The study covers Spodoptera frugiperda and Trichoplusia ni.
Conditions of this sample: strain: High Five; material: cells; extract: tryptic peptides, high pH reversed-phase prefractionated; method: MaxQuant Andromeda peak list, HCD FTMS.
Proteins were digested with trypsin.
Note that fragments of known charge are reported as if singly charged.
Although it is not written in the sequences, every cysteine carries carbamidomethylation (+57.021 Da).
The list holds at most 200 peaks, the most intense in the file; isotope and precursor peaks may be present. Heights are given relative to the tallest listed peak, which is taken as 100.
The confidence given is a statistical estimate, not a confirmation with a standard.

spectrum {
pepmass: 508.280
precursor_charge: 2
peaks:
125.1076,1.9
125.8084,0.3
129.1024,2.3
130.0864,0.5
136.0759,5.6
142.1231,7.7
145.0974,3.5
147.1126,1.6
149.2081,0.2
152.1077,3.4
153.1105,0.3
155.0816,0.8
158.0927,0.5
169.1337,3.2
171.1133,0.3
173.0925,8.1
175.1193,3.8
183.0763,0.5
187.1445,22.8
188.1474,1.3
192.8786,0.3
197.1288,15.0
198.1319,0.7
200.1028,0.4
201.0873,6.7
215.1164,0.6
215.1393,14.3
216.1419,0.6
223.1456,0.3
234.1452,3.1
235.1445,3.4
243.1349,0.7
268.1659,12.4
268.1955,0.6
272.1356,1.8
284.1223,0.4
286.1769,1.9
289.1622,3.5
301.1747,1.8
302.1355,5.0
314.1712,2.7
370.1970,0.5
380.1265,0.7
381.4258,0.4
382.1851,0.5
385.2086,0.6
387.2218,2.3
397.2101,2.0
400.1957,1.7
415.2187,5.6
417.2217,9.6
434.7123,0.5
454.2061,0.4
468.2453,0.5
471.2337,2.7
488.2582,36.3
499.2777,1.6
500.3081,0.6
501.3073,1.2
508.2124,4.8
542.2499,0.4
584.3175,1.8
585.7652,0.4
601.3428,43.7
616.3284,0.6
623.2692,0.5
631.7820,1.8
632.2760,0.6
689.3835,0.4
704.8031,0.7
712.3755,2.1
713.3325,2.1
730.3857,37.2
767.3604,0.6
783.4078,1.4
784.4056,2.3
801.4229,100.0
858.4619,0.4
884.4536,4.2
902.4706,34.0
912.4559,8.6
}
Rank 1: LTAELAQNR
Estimated confidence: 0.99
Alternative assignments: none
Modified residues: none
Calculated monoisotopic mass: 1014.5458 Da
Share of listed intensity explained: 86%
Bonds covered: 8 of 8
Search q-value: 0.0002
Fragment ions: 145.0974 = int(TA-CO), 155.0816 = int(TA-H2O), 158.0927 = y1-NH3, 173.0925 = int(TA), 175.1193 = y1, 183.0763 = int(AE-H2O), 187.1445 = a2, 188.1474 = a2 iso1, 197.1288 = b2-H2O, 198.1319 = b2-H2O iso1, 200.1028 = int(AQ), 201.0873 = int(AE), 215.1393 = b2, 216.1419 = b2 iso1, 243.1349 = int(EL), 268.1659 = b3-H2O, 272.1356 = y2-NH3, 284.1223 = int(TAE-H2O), 286.1769 = b3, 289.1622 = y2, 301.1747 = y5²⁺, 302.1355 = int(TAE), 314.1712 = int(AEL), 385.2086 = int(AELA), 387.2218 = a4, 397.2101 = b4-H2O, 400.1957 = y3-NH3, 415.2187 = b4, 417.2217 = y3, 471.2337 = y4-NH3, 488.2582 = y4, 499.2777 = p-H2O²⁺, 584.3175 = y5-NH3, 601.3428 = y5, 712.3755 = y6-H2O, 730.3857 = y6, 783.4078 = y7-H2O, 801.4229 = y7, 884.4536 = y8-H2O, 902.4706 = y8